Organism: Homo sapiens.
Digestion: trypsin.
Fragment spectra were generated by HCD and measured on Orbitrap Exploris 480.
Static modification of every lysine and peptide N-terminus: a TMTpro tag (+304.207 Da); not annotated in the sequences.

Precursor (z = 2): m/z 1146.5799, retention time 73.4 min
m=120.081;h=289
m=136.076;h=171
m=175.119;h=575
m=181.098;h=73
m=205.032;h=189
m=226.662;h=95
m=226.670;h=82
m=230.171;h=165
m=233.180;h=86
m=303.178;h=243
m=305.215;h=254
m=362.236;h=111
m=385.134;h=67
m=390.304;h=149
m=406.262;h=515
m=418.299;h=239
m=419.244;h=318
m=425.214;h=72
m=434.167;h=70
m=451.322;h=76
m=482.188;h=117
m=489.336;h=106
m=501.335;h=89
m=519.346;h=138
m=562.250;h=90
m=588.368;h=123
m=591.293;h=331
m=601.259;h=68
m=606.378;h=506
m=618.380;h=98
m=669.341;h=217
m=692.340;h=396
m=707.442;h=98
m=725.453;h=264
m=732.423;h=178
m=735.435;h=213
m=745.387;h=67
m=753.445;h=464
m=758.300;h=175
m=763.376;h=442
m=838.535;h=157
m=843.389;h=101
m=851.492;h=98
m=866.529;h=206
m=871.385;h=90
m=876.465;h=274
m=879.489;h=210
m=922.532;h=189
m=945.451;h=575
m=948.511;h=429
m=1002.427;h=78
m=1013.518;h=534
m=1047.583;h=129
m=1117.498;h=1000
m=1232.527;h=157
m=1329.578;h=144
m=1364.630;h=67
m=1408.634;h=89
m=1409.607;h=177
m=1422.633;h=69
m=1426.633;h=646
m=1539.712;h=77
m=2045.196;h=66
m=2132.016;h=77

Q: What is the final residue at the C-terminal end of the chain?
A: It is arginine (R).

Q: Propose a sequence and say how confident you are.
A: TISFIPPDGDFELMSYR (almost certain, 99%)

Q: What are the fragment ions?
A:
120.081  F immonium
136.076  Y immonium
175.119  y1
305.215  cleaved tag
385.134  int PDGD
406.262  b1
425.214  y3
482.188  int PPDGD
501.335  b2-H2O
519.346  b2
588.368  b3-H2O
606.378  b3
669.341  y5
725.453  a4
735.435  b4-H2O
753.445  b4
838.535  a5
866.529  b5
945.451  y7
1117.498  y9
1232.527  y10
1329.578  y11
1409.607  y12-NH3
1426.633  y12
1539.712  y13

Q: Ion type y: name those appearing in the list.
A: y1, y3, y5, y7, y9, y10, y11, y12 and y13.